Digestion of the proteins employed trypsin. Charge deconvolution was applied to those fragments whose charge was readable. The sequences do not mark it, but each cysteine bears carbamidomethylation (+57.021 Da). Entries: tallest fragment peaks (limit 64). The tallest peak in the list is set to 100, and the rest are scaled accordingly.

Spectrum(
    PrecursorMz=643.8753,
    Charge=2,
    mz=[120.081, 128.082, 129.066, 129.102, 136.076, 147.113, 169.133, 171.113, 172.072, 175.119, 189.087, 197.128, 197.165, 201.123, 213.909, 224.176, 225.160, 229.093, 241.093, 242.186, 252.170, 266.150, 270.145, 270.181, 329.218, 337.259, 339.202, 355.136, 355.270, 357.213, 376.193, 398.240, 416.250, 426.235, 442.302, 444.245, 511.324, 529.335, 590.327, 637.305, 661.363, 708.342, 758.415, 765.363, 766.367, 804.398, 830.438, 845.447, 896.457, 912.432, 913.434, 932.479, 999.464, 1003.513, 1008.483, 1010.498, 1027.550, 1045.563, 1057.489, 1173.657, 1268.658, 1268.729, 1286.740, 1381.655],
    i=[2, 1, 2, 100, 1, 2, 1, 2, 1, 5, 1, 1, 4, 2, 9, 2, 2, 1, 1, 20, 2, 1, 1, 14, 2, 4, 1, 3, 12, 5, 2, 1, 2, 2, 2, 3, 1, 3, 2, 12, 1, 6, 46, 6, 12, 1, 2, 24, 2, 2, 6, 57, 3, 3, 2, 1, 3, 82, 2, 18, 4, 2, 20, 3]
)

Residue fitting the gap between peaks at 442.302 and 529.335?
The residue mass of serine (S) is 87.032, which matches the gap of 87.033.

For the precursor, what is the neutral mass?
The value is 1285.736 Da, the product of (m/z − 1.00728) and 2.

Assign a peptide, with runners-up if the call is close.
1) IKLSSPATLNSR (99%)

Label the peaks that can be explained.
y(1) 175.119
int(LS) 201.123
b(2)-H2O 224.176
b(2)-NH3 225.160
b(2) 242.186
int(PAT) 270.145
int(KLS) 329.218
b(3)-H2O 337.259
b(3) 355.270
y(3) 376.193
int(KLSS) 416.250
b(4) 442.302
b(5)-H2O 511.324
b(5) 529.335
y(5) 590.327
y(6) 661.363
y(7) 758.415
y(8) 845.447
y(9) 932.479
y(10)-H2O 1027.550
y(10) 1045.563
y(11) 1173.657
precursor 1286.740

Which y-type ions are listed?
y1, y3, y5, y6, y7, y8, y9, y10 and y11.